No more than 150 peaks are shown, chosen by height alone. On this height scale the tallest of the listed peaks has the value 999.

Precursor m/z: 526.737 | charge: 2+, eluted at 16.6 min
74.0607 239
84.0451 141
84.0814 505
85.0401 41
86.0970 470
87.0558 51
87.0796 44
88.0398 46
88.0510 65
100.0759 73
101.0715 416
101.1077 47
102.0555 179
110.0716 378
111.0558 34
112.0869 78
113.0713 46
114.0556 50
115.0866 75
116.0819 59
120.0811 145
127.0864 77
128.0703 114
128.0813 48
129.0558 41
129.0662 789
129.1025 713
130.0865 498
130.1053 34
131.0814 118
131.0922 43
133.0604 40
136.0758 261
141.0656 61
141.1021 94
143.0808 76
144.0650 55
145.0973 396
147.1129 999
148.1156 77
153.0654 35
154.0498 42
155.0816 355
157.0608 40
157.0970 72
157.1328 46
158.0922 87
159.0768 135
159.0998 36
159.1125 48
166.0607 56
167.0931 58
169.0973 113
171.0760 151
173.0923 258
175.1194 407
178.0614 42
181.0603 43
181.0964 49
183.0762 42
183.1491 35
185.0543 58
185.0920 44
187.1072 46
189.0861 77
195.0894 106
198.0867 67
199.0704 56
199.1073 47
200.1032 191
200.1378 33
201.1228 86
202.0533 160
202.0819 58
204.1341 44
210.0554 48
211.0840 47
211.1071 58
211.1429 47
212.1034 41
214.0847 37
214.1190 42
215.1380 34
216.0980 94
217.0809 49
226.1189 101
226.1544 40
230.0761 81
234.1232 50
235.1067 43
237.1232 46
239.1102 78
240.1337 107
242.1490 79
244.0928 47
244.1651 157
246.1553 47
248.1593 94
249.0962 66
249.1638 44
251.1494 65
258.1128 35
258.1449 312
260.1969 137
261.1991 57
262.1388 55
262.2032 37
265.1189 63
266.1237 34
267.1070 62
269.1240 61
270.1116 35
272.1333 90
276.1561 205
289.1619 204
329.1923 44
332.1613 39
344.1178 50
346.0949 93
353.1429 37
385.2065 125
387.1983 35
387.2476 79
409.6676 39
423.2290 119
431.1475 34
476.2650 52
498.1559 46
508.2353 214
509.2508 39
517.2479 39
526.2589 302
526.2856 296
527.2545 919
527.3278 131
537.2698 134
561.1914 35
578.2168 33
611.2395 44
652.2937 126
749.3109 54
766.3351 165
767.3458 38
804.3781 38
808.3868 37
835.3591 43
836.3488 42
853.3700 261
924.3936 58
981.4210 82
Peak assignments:
147.1129,y1 +K
276.1561,y2 +E
423.2290,y3 +F
537.2698,y4 +N
652.2937,y5 +D
766.3351,y6 +N
853.3700,y7 +S
981.4210,y9 +GA
129.0662,b2 +AG
200.1032,b3 +A
129.1025,y1-H2O
130.0865,y1-NH3
258.1449,y2-H2O
749.3109,y6-NH3
835.3591,y7-H2O
836.3488,y7-NH3
111.0558,b2-H2O
269.1240,b4-H2O
101.0715,a2
198.0867,internal-GAS-H2O
216.0980,internal-GAS
344.1178,internal-NDN
84.0451,imm. E-H2O
84.0814,imm. K-NH3
87.0558,imm. N
88.0398,imm. D
101.1077,imm. K
102.0555,imm. E
120.0811,imm. F
130.1053,y1-H2O M+1
148.1156,y1 M+1
Possible sequences:
* AGASNDNFEK, probability 0.99
Formula: C43H65N13O18 | Monoisotopic mass: 1051.4571 Da | Intensity explained: 37% | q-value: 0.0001 | Protein match: long-chain-fatty-acid--CoA ligase (acs-17, A0A4V0ING4) | Location: 642-651 | Neutral mass: 1051.459 Da | Order taken from the database: none

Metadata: Species in the dataset: Caenorhabditis elegans and Homo sapiens. Proteins were subjected to digestion with trypsin. Spectra were acquired by HCD fragmentation; the instrument was Q Exactive HF.